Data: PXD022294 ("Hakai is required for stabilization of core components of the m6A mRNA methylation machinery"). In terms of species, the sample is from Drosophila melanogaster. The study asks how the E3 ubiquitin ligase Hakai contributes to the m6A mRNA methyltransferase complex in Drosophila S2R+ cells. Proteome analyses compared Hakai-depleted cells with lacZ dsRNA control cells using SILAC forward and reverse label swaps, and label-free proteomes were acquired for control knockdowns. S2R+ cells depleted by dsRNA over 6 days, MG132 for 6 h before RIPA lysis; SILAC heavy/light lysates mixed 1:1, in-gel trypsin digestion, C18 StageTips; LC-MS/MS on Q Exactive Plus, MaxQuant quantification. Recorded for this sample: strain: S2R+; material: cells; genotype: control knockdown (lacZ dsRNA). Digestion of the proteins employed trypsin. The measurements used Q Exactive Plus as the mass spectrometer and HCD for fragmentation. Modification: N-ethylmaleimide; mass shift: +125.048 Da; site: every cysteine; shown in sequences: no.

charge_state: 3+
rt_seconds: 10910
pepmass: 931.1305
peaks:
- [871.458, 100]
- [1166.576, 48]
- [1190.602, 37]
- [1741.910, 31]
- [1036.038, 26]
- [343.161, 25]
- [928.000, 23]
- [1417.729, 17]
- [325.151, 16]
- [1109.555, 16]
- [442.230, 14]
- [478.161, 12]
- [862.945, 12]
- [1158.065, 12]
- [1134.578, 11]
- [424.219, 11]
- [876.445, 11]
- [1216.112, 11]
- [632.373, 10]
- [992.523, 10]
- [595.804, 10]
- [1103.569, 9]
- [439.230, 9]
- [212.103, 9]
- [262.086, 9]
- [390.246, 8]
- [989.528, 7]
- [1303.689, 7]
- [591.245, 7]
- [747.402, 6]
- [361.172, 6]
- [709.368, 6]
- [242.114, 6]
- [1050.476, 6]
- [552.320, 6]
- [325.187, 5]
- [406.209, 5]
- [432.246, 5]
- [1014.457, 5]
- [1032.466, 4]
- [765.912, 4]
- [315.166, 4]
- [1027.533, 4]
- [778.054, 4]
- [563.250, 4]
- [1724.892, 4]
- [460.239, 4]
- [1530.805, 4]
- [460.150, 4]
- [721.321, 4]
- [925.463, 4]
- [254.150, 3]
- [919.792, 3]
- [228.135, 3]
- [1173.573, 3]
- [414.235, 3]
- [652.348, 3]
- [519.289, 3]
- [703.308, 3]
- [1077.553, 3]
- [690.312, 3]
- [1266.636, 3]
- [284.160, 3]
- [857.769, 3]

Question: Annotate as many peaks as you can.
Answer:
| m/z | ion |
|---|---|
| 390.246 | y3 +SKR |
| 519.289 | y4 +E |
| 632.373 | y5 +L |
| 747.402 | y6 +D |
| 876.445 | y7 +E |
| 989.528 | y8 +L |
| 1103.569 | y9 +N |
| 1190.602 | y10 +S |
| 595.804 | y10^2 |
| 1303.689 | y11 +I |
| 652.348 | y11^2 |
| 1417.729 | y12 +N |
| 709.368 | y12^2 |
| 1530.805 | y13 +I |
| 765.912 | y13^2 |
| 1741.910 | y15 +PN |
| 871.458 | y15^2 |
| 928.000 | y16^2 +I |
| 992.523 | y17^2 +E |
| 1036.038 | y18^2 +S |
| 1109.555 | y19^2 +M[+15.9949] |
| 1166.576 | y20^2 +N |
| 1216.112 | y21^2 +V |
| 1266.636 | y22^2 +T |
| 361.172 | b4 |
| 460.239 | b5 +V |
| 721.321 | b7 +NM[+15.9949] |
| 1050.476 | b10 +SEI |
| 1173.573 | y10-NH3 |
| 1724.892 | y15-NH3 |
| 862.945 | y15-NH3^2 |
| 1027.533 | y18-NH3^2 |
| 1077.553 | y19-CH4SO^2 |
| 1134.578 | y20-CH4SO^2 |
| 1158.065 | y20-NH3^2 |
| 242.114 | b3-H2O |
| 343.161 | b4-H2O |
| 442.230 | b5-H2O |
| 703.308 | b7-H2O |
| 1032.466 | b10-H2O |
| 432.246 | a5 |
| 925.463 | p-NH3^3 |
| 212.103 | internal PN |
| 228.135 | internal NI |
| 262.086 | internal NM[+15.9949] |
| 315.166 | internal TVN |
| 325.187 | internal IPN |
| 439.230 | internal PNIN |
| 478.161 | internal NM[+15.9949]SE |

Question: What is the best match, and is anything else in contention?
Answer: ASTTVNM[+15.9949]SEIPNINISNLEDLESKR [very strong, 99%]

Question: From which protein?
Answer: Lethal(2) giant larvae protein (l(2)gl, P08111), residues 1095 to 1119.

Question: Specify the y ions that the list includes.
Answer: y3, y4, y5, y6, y7, y8, y9, y10, y11, y12, y13, y15, y16, y17, y18, y19, y20, y21 and y22.

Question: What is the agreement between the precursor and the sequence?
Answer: The error is -0.3 ppm, given a calculated m/z of 931.1308.

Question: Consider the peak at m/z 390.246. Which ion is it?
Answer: m/z 390.246 is y3: the last 3 residues (SKR), charge 1+.